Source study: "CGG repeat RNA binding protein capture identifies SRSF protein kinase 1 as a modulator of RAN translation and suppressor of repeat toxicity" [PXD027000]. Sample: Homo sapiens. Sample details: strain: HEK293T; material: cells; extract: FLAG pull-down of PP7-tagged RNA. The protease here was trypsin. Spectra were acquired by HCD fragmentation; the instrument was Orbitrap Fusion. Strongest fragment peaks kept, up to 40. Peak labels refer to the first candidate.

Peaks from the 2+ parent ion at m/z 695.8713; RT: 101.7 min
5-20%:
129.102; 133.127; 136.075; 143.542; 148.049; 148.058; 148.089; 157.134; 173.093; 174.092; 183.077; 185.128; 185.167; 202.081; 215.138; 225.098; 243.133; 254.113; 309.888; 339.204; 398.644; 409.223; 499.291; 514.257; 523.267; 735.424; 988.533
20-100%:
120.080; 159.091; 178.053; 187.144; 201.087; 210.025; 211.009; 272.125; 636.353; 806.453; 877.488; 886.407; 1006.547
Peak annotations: {"148.058": "y1 +E", "409.223": "y3 +K[Label:2H(4)]E", "523.267": "y4 +N", "636.353": "y5 +L", "735.424": "y6 +V", "806.453": "y7 +A", "877.488": "y8 +A", "1006.547": "y9 +E", "201.087": "b2 +EA", "272.125": "b3 +A", "514.257": "b5 +LE", "988.533": "y9-H2O", "183.077": "b2-H2O", "254.113": "b3-H2O", "173.093": "a2"}
Peptide matches:
1. EAALEAAVLNK[Label:2H(4)]EE - near certain, 99%
Modified residues: a SILAC label on K11; Calculated mass: 1389.7289 Da; Matched intensity: 33%; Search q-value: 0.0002; Organism: Homo sapiens; Measured neutral mass: 1389.728 Da; Residues the ladder does not order: E1-A2, K11-E12